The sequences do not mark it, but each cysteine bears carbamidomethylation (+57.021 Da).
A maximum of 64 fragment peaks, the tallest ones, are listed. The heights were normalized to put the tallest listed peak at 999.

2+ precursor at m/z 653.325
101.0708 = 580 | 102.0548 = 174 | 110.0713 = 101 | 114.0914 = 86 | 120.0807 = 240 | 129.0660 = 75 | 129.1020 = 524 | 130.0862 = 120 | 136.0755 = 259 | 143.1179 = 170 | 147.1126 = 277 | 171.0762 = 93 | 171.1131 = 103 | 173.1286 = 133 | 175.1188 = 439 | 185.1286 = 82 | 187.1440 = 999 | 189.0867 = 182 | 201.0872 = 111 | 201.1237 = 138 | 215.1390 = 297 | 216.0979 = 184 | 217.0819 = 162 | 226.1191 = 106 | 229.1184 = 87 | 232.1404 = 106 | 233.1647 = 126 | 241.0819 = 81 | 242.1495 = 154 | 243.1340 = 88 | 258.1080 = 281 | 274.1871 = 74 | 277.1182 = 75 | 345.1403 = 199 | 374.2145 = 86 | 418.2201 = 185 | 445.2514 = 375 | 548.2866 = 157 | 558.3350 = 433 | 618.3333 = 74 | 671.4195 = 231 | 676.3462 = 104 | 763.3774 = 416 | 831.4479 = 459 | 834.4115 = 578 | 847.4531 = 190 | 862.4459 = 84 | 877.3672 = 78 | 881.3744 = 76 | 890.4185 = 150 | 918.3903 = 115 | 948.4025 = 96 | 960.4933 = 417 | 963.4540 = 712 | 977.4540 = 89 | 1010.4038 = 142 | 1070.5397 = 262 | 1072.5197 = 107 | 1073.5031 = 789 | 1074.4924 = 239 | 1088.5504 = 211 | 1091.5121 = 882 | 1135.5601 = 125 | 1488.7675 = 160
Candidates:
  TIQEASQ[Deamidated]CIVR: possible
Measured neutral mass: 1304.635 Da
Ion assignments:
175.1188 → y1
274.1871 → y2
676.3462 → y5
763.3774 → y6
834.4115 → y7
963.4540 → y8
1091.5121 → y9
215.1390 → b2
1073.5031 → y9-H2O
1074.4924 → y9-NH3
187.1440 → a2
101.0708 → Q immonium
102.0548 → E immonium

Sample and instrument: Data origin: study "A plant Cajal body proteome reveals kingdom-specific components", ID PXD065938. Species of origin: Nicotiana benthamiana. Conditions of this sample: material: leaf nuclear fractions and isolated Cajal bodies; extract: fluorescence-activated sorted nuclei and particles, crosslink reversed; method: label-free, Orbitrap Exploris 480, top20 HCD; pooled peak list. Digestion: trypsin. Where isotope peaks gave a fragment's charge, it was converted to its singly charged m/z.